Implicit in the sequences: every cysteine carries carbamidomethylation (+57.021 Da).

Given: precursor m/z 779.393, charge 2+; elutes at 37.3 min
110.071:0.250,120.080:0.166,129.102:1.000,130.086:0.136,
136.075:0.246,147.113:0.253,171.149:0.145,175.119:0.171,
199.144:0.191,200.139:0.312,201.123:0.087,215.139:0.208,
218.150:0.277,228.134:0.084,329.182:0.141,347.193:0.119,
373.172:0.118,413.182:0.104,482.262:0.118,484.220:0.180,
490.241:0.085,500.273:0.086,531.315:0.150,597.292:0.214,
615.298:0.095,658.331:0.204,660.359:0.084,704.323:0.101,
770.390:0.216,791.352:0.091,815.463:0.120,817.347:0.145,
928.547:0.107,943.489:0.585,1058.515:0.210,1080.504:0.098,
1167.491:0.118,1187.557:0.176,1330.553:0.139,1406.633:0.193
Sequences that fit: {"Q(+0.98)LKEDPWEAIEAK": "near certain"}
Modified residues: deamidation on Q1 | Theoretical neutral mass: 1556.7722 Da | Order not shown by the fragments: Q1-L2, P6-W7, A9-I10
Peak assignments:
110.071:0.250 (unknown),120.080:0.166 (unknown),129.102:1.000 (y1-H2O),130.086:0.136 (y1-NH3),
136.075:0.246 (unknown),147.113:0.253 (y1),171.149:0.145 (unknown),175.119:0.171 (unknown),
199.144:0.191 (unknown),200.139:0.312 (y2-H2O),201.123:0.087 (y2-NH3),215.139:0.208 (a2),
218.150:0.277 (y2),228.134:0.084 (unknown),329.182:0.141 (y3-H2O),347.193:0.119 (y3),
373.172:0.118 (internal KED),413.182:0.104 (internal PWE),482.262:0.118 (b4-H2O),484.220:0.180 (internal PWEA),
490.241:0.085 (unknown),500.273:0.086 (b4),531.315:0.150 (y5),597.292:0.214 (b5-H2O),
615.298:0.095 (b5),658.331:0.204 (y11 2+),660.359:0.084 (y6),704.323:0.101 (unknown),
770.390:0.216 (precursor-H2O 2+),791.352:0.091 (unknown),815.463:0.120 (unknown),817.347:0.145 (unknown),
928.547:0.107 (unknown),943.489:0.585 (y8),1058.515:0.210 (y9),1080.504:0.098 (b9-H2O),
1167.491:0.118 (unknown),1187.557:0.176 (y10),1330.553:0.139 (unknown),1406.633:0.193 (unknown)

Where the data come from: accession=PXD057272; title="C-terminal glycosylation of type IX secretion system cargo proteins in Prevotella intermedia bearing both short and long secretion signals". Source species: Prevotella intermedia ATCC 25611 = DSM 20706. Recorded for this sample: strain: ATCC 25611; medium: brain-heart infusion and tryptic soy broth with hemin, vitamin K and cysteine; time: 24 h growth. Digestion of the proteins employed trypsin. Instrument for these spectra: Orbitrap Fusion Lumos.